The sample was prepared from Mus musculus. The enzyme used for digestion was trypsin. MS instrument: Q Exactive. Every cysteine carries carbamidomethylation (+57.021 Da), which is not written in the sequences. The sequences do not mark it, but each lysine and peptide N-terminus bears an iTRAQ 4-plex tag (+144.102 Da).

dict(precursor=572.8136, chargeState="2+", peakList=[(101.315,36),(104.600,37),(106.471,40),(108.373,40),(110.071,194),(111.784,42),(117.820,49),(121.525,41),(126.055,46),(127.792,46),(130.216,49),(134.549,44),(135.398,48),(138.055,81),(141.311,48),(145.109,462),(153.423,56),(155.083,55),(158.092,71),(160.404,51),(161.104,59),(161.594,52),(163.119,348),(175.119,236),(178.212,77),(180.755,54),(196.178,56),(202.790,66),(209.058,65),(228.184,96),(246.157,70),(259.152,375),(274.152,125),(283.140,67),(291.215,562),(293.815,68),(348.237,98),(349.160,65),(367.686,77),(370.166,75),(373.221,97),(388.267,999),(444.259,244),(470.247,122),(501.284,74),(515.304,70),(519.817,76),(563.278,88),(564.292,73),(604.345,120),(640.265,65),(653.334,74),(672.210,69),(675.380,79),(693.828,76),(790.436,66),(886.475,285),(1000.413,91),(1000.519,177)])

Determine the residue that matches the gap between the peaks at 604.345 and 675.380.
gap=71.035; residue=alanine (A); residue mass=71.037

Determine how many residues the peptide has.
Peptide length = 8 residues.

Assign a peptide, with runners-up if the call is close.
NPNASEPK
Estimated confidence: 95%

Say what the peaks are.
y1	291.215
y2	388.267
y4	604.345
y5	675.380
y7	886.475
b1	259.152
b3	470.247
int PNA	283.140
cleaved tag	145.109

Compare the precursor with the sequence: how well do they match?
Calc. m/z 572.8137, error -0.1 ppm.

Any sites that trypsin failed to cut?
There are none.

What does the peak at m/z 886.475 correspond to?
Peak m/z 886.475 -> y7: the last 7 residues (PNASEPK), charge 1+.

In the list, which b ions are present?
b1 and b3.